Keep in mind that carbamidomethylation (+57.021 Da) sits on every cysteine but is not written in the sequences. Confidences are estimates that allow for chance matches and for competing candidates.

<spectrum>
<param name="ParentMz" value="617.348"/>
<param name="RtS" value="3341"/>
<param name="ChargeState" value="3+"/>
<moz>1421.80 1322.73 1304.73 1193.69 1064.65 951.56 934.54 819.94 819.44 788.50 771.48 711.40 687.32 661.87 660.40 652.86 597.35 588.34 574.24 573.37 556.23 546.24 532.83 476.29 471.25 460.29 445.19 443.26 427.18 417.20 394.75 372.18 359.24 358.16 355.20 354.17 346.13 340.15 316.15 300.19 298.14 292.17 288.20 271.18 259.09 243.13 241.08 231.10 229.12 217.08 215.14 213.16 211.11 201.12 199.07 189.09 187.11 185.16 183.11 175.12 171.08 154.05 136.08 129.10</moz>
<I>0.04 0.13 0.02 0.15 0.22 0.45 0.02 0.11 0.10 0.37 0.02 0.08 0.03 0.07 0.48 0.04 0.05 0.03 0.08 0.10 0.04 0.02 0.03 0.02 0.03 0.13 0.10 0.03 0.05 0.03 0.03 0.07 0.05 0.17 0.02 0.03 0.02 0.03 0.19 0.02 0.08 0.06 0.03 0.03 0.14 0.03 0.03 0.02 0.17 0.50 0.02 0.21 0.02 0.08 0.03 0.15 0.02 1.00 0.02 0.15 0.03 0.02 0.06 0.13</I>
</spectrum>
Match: LVSEVEELYKSITALR
Confidence: near certain, 99%
Bond coverage: 14 of 15
Observed mass: 1849.022 Da
Fragment assignments: y1 (175.12) | y2 (288.20) | y3 (359.24) | y4 (460.29) | y5 (573.37) | y6 (660.40) | y7 (788.50) | y7^2 (394.75) | y8 (951.56) | y8^2 (476.29) | y9 (1064.65) | y9^2 (532.83) | y10 (1193.69) | y10^2 (597.35) | y11 (1322.73) | y11^2 (661.87) | y12 (1421.80) | y12^2 (711.40) | y14^2 (819.44) | b2 (213.16) | b3 (300.19) | y2-NH3 (271.18) | y4-NH3 (443.26) | y7-NH3 (771.48) | y8-NH3 (934.54) | y10-H2O^2 (588.34) | y11-H2O (1304.73) | y11-H2O^2 (652.86) | a2 (185.16) | int. SI-H2O (183.11) | int. VS (187.11) | int. SE-CO (189.09) | int. SE-H2O (199.07) | int. SI (201.12) | int. EV-H2O (211.11) | int. IT (215.14) | int. SE (217.08) | int. EV (229.12) | int. EE-CO (231.10) | int. EE-H2O (241.08) | int. EL (243.13) | int. EE (259.09) | int. YK (292.17) | int. VSE-H2O (298.14) | int. VSE (316.15) | int. EVE-H2O (340.15) | int. EEL-H2O (354.17) | int. EVE (358.16) | int. EEL (372.18) | int. SEVE (445.19) | int. VEEL (471.25) | Imm-Y (136.08) | y14^2 M+1 (819.94)

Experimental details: Sample conditions: run type: standard. Fragmentation type: HCD. Sample: chemically synthesised peptides.